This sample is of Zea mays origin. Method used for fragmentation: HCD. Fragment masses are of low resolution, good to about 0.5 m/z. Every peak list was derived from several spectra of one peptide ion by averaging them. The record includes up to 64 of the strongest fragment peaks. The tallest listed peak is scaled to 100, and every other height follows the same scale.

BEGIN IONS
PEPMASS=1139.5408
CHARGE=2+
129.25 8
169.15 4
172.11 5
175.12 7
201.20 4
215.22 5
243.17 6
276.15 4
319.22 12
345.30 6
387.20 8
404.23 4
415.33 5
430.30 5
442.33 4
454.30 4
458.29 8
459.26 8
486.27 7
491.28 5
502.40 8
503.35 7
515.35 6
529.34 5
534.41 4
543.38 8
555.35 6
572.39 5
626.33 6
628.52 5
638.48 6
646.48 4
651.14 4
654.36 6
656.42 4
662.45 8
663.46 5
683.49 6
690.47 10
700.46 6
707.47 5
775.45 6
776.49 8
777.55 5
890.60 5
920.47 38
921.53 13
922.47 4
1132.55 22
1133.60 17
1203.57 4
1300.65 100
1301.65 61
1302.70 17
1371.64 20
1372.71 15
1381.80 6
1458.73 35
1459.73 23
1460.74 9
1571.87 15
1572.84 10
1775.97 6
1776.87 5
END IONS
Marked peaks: 175.12 -> y1, 502.40 -> y4, 662.45 -> y5, 776.49 -> y7, 920.47 -> y9, 1132.55 -> y11, 1203.57 -> y12, 1300.65 -> y13, 1371.64 -> y14, 1458.73 -> y15, 1571.87 -> y16, 1775.97 -> y18, 172.11 -> b2, 319.22 -> b3, 503.35 -> b5, 707.47 -> b7, 1776.87 -> b19, 387.20 -> y3-H2O, 415.33 -> b4-NH3, 486.27 -> b5-NH3, 543.38 -> b6-NH3, 690.47 -> b7-NH3, 890.60 -> b9-NH3, 404.23 -> a4, 777.55 -> y7 isotope, 921.53 -> y9 isotope, 1133.60 -> y11 isotope, 1301.65 -> y13 isotope, 1372.71 -> y14 isotope, 1459.73 -> y15 isotope, 1572.84 -> y16 isotope
Sequences that fit:
#1 GNFLAGFLSAPAPDGSGGC(cam)PVMR: 99%
Mods: carbamidomethylation on C19; Chemical formula: C99H152N28O30S2; Explained intensity: 72%; Stretches of unproven order: G1-N2, L4-A5, G6-F7, P13-D14, G15-S16, P20-M22